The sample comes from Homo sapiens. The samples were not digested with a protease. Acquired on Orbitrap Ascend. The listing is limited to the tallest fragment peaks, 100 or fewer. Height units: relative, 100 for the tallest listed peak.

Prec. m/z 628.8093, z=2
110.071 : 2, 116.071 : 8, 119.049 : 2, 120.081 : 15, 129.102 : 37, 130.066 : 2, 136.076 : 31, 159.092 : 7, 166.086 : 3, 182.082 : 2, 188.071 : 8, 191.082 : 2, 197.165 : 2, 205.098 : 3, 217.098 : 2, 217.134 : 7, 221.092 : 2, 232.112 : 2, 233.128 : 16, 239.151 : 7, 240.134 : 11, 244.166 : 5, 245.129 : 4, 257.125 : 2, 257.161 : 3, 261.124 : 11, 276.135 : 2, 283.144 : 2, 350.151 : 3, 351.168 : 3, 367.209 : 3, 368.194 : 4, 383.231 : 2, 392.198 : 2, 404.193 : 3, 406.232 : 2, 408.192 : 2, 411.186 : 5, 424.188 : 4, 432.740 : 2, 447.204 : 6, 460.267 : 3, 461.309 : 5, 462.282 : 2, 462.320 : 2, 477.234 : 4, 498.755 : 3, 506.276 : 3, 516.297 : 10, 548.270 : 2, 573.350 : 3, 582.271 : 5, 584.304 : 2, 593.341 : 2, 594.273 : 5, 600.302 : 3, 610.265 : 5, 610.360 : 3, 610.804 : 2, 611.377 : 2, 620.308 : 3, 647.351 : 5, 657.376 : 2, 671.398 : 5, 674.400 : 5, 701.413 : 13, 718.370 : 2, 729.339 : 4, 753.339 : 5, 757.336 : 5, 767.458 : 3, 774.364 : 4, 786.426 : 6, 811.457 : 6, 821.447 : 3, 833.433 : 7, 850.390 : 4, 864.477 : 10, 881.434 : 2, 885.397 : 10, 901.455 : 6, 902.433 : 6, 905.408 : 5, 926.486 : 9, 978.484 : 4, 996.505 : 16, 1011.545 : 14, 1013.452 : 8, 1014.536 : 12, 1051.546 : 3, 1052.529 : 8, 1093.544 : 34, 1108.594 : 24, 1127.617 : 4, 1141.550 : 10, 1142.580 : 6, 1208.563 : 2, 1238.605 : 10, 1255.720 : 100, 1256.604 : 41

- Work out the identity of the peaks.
  116.07 y(1)
244.17 y(2)
647.35 y(5)
833.43 y(6)
996.51 y(7)
498.76 y(7)++
1093.54 y(8)
261.12 b(2)
424.19 b(3)
610.27 b(4)
757.34 b(5)
885.40 b(6)
1013.45 b(7)
1141.55 b(8)
233.13 a(2)
582.27 a(4)
729.34 a(5)
404.19 internal FQQ
447.20 internal PYW
594.27 internal PYWF
850.39 internal PYWFQQ
120.08 immonium F
136.08 immonium Y
159.09 immonium W

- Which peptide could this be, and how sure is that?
  YPYWFQQKP [99%]

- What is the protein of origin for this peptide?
  Immunoglobulin lambda variable 7-46 (IGLV7-46, A0A075B6I9), residues 53 to 61.

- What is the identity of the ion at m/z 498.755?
  The ion at m/z 498.755 is y(7)++, corresponding to the last 7 residues (YWFQQKP), charge 2+.

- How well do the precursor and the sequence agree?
  Calculation gives m/z 628.8086, hence an error of +1.2 ppm.

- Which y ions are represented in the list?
  y1, y2, y5, y6, y7 and y8.